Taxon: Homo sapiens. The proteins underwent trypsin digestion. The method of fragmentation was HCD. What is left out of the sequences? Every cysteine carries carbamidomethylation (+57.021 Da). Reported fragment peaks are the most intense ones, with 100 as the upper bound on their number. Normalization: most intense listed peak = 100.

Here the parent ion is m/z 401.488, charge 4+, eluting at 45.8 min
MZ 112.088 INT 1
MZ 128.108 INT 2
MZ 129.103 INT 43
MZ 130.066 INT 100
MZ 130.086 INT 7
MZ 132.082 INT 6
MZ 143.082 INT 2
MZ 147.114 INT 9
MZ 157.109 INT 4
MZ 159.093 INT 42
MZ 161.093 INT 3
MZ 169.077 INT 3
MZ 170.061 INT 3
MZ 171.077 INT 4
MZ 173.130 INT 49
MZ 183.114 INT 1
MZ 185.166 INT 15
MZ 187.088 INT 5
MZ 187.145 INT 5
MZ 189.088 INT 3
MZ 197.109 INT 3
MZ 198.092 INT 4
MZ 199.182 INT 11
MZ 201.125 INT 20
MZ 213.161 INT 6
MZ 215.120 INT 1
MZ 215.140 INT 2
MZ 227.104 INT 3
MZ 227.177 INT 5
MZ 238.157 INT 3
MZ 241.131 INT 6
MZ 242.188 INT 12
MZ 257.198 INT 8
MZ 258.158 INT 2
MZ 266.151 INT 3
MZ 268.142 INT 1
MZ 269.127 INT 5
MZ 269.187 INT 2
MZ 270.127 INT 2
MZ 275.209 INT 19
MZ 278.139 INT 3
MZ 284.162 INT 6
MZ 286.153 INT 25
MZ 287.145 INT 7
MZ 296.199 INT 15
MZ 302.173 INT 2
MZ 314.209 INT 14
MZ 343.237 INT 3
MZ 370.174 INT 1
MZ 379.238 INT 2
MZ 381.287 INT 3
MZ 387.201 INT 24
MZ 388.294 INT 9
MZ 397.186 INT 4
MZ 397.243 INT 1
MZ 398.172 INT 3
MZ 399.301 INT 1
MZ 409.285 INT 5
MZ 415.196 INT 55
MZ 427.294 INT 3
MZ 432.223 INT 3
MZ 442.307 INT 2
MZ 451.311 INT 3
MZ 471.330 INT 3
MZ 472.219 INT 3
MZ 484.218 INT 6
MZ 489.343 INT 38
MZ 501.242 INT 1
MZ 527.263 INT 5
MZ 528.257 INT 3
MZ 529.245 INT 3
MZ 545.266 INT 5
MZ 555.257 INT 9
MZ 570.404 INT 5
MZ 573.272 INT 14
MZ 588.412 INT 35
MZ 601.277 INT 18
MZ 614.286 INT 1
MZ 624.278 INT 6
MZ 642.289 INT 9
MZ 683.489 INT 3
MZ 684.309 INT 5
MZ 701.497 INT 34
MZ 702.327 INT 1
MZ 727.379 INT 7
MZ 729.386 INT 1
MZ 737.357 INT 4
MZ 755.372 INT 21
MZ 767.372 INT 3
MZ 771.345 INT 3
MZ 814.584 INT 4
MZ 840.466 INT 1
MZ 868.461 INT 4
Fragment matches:
147.114: y1 +K
275.209: y2 +K
388.294: y3 +I
489.343: y4 +T
588.412: y5 +V
701.497: y6 +L
814.584: y7 +L
451.311: y8^2+ +S
286.153: b2 +RE
415.196: b3 +E
601.277: b4 +W
702.327: b5 +T
129.103: y1-H2O
130.086: y1-NH3
257.198: y2-H2O
471.330: y4-H2O
570.404: y5-H2O
683.489: y6-H2O
442.307: y8-H2O^2+
268.142: b2-H2O
269.127: b2-NH3
397.186: b3-H2O
398.172: b3-NH3
684.309: b5-H2O
771.345: b6-H2O
258.158: a2
387.201: a3
161.093: int(TS-CO)
171.077: int(TS-H2O)
173.130: int(SL-CO)
183.114: int(SL-H2O)
185.166: int(LV-CO)
187.145: int(TI-CO)
189.088: int(TS)
199.182: int(LL-CO)
201.125: int(SL)
213.161: int(LV)
215.140: int(TI)
227.177: int(LL)
242.188: int(IK)
284.162: int(TSL-H2O)
296.199: int(SLL-H2O)
302.173: int(TSL)
314.209: int(SLL)
343.237: int(TIK)
427.294: int(LLVT)
112.088: immonium R-NH3
159.093: immonium W
Ranking:
- REEWTSLLVTIKK 0.99
PTMs: none | Chemical formula: C73H123N19O21 | Matched intensity: 67% | Cleavages seen: 11 of 12 | Source protein: GATOR1 complex protein DEPDC5 (DEPDC5, O75140) | Taxon: Homo sapiens